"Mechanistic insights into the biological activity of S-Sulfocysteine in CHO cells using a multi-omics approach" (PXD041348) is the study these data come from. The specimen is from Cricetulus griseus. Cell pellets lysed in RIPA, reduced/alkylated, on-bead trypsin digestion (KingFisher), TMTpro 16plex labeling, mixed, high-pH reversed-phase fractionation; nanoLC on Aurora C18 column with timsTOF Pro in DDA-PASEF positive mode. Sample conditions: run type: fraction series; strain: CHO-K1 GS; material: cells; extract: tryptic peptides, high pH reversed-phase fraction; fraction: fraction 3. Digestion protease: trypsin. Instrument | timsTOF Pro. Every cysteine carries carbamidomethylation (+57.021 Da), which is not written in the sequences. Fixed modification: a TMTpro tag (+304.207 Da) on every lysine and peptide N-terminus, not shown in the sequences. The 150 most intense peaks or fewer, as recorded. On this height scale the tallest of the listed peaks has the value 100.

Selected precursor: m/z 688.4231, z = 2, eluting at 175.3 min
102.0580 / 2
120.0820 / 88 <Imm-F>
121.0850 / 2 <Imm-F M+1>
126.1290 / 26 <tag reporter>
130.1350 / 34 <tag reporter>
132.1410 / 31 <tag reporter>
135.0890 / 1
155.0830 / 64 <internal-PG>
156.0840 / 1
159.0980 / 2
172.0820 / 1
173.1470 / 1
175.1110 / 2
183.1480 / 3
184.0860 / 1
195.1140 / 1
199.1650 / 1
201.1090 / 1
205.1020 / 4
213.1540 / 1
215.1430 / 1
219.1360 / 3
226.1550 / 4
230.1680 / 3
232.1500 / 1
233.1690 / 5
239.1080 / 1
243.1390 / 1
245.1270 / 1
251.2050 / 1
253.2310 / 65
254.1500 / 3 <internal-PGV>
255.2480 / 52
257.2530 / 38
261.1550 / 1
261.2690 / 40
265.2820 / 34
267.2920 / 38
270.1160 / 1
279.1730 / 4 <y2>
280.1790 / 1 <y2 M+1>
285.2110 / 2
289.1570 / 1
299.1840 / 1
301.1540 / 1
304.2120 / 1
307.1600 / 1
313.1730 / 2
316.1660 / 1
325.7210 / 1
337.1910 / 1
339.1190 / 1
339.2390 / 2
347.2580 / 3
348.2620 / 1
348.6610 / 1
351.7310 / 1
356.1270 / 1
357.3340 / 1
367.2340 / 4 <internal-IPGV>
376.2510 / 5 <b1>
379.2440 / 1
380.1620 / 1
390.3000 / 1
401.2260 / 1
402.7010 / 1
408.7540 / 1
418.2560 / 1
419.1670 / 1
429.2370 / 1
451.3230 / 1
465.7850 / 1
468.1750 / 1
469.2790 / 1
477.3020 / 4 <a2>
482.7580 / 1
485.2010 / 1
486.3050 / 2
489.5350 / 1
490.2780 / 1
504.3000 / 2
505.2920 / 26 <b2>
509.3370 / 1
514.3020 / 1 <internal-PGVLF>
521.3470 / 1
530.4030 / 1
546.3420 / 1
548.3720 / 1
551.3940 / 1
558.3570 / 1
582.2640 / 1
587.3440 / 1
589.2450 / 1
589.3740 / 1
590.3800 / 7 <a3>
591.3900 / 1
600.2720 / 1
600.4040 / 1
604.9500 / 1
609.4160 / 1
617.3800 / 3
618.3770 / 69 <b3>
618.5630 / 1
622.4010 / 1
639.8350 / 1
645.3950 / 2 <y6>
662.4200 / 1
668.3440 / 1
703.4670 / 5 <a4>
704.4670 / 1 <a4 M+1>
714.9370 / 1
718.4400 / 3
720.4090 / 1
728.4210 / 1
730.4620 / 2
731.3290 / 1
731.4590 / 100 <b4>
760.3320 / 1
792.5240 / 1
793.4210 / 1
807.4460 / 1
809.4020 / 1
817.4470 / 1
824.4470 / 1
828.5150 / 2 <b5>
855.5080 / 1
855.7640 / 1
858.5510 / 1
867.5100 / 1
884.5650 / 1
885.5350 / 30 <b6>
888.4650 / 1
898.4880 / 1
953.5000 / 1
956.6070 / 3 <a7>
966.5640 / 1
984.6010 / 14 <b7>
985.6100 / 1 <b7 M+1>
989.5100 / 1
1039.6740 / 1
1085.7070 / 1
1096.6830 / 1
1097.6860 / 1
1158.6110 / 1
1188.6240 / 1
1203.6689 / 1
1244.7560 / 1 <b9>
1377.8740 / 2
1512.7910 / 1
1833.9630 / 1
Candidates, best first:
* AEIIPGVLFI (strong)
PTMs: only the fixed ones | Molecular formula: C61[13C]7H111N11[15N]2O16 | Calculated mass: 1374.8447 Da | Error: -9.5 ppm | Bonds covered: 9 of 9 | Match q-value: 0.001 | Termini: one end was not made by the enzyme | Residues whose order the peaks leave open: none